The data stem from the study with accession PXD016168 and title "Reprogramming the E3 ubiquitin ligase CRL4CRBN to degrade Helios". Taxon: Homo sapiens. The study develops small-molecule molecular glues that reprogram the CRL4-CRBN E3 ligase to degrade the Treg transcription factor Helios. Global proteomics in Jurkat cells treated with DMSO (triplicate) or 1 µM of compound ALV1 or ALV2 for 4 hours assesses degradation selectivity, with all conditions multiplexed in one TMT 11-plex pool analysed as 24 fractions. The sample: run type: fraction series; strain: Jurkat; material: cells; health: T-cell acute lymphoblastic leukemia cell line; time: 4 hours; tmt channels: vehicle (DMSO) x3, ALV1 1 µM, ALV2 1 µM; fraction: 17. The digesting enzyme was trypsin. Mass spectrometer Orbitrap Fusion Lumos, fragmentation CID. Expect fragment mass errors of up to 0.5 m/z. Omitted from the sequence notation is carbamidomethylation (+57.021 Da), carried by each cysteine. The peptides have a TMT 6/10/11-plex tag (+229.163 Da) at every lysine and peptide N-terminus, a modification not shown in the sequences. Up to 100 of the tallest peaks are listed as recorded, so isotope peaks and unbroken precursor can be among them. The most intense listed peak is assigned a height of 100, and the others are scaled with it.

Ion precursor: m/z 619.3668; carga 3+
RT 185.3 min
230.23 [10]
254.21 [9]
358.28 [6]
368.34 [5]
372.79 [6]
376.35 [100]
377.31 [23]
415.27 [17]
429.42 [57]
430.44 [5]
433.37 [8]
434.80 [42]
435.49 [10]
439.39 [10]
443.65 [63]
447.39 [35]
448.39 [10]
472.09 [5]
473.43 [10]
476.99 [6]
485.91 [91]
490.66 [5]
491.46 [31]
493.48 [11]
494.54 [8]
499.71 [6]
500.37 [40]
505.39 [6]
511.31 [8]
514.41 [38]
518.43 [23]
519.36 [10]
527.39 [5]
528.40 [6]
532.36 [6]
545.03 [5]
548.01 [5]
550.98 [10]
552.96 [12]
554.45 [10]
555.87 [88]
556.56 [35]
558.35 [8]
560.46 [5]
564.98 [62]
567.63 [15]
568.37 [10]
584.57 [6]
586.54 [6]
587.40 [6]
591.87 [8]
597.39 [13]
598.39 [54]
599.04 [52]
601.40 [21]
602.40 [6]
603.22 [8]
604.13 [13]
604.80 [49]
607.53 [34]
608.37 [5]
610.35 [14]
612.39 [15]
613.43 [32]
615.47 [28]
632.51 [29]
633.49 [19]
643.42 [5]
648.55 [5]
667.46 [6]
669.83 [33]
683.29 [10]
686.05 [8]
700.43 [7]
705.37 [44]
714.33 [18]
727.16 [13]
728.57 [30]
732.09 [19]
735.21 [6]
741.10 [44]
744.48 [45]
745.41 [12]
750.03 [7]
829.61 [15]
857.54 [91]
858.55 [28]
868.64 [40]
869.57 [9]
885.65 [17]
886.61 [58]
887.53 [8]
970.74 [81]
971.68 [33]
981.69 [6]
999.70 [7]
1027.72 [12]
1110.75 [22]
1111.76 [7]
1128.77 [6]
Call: no confident match
Neutral mass: 1855.079 Da